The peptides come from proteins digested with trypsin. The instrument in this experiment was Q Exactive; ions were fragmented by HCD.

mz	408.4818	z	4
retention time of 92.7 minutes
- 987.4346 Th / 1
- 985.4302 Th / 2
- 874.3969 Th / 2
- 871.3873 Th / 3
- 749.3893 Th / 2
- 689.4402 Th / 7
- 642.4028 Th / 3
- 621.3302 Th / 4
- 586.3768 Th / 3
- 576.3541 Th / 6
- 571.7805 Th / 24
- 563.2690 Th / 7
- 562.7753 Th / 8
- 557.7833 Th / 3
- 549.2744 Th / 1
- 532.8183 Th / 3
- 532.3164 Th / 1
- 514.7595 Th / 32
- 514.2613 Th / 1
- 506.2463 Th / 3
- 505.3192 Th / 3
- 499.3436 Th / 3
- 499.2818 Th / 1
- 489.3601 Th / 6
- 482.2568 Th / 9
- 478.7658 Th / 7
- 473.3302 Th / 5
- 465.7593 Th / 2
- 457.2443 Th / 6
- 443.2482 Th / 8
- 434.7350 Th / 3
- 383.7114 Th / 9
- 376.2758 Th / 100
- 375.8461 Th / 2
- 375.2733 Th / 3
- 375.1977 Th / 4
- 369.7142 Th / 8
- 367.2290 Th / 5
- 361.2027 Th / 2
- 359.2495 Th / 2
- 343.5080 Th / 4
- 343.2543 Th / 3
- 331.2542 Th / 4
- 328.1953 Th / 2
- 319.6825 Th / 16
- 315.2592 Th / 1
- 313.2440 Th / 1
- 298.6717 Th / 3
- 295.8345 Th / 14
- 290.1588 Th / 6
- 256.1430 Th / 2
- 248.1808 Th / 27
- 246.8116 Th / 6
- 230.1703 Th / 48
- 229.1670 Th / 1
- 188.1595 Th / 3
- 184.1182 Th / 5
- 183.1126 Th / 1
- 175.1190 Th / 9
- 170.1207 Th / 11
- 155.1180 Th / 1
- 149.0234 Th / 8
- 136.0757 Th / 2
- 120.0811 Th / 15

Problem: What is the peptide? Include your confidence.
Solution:
#1 (tmt)-HDRQFDNLK(tmt) (almost certain, 99%)

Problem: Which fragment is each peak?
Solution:
| m/z | ion |
|---|---|
| 120.0811 | imm F |
| 184.1182 | b1++ |
| 230.1703 | whole tag |
| 256.1430 | b4+++ |
| 319.6825 | b3++ |
| 343.5080 | b6+++ |
| 359.2495 | y1-NH3 |
| 367.2290 | b1 |
| 375.1977 | b4-NH3++ |
| 376.2758 | y1 |
| 383.7114 | b4++ |
| 457.2443 | b5++ |
| 482.2568 | b2 |
| 489.3601 | y2 |
| 506.2463 | b6-NH3++ |
| 514.7595 | b6++ |
| 562.7753 | b7-H2O++ |
| 563.2690 | b7-NH3++ |
| 571.7805 | b7++ |
| 586.3768 | y3-NH3 |
| 621.3302 | b3-NH3 |
| 749.3893 | b4-NH3 |

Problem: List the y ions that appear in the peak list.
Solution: y1 and y2.

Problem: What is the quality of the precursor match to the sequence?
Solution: The calculated m/z comes out at 408.4821, for an error of -0.7 ppm.

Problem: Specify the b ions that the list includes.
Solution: b1, b2, b3, b4, b5, b6 and b7.